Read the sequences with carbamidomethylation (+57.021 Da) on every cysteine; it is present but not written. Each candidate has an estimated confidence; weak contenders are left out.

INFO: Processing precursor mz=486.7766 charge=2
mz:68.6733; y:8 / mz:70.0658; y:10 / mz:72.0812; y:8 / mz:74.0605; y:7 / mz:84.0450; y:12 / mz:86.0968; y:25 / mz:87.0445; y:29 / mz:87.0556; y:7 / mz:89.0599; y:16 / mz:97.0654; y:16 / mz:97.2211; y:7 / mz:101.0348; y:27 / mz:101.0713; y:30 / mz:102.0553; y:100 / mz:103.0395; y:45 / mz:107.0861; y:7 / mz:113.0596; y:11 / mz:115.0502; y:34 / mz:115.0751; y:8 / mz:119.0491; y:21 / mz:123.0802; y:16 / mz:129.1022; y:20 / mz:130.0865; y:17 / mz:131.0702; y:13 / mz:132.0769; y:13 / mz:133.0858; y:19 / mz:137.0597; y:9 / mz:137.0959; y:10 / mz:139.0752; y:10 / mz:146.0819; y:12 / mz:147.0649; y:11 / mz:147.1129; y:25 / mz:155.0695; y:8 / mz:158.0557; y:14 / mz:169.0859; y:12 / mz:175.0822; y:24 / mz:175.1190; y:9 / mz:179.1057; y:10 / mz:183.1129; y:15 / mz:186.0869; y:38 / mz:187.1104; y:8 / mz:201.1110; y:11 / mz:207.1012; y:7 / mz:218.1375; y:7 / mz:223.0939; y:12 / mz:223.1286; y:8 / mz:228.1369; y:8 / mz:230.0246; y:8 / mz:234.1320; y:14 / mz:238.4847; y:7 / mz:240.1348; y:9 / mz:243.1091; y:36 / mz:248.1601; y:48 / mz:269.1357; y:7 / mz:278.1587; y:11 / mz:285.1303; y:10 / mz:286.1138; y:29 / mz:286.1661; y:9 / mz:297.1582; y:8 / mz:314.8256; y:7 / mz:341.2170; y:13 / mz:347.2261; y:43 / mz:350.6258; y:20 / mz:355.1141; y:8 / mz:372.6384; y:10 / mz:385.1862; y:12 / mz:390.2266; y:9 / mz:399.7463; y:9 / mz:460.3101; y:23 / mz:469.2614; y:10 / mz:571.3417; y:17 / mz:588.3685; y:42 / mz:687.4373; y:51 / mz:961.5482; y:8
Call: [Carbamyl]-GGQVQIVTK
Confidence: probable, 85%
PTMs: carbamylation on the N-terminus
Elemental formula: C41H73N13O14
Calculated monoisotopic mass: 971.5400 Da
Explained intensity: 37%
Backbone bonds with an ion: 8 of 8
Source protein: Microtubule-associated protein 2 (Map2, P20357)
Location: 1690-1698
Taxon: Mus musculus
Fragment matches:
147.1129  y_1
248.1601  y_2
347.2261  y_3
460.3101  y_4
588.3685  y_5
687.4373  y_6
101.0348  b_1
158.0557  b_2
286.1138  b_3
385.1862  b_4
129.1022  y_1-18
130.0865  y_1-17
571.3417  y_5-17
399.7463  y_7-17^2
341.2170  internal VQI
72.0812  imm. V
74.0605  imm. T
84.0450  imm. Q-17
86.0968  imm. L/I
101.0713  imm. Q

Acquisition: The origin of the sample is Mus musculus. The sample: material: cortical synaptosomes; genotype: wild type; time: postnatal day 5. Protease for the digest: trypsin. Which instrument? Q Exactive.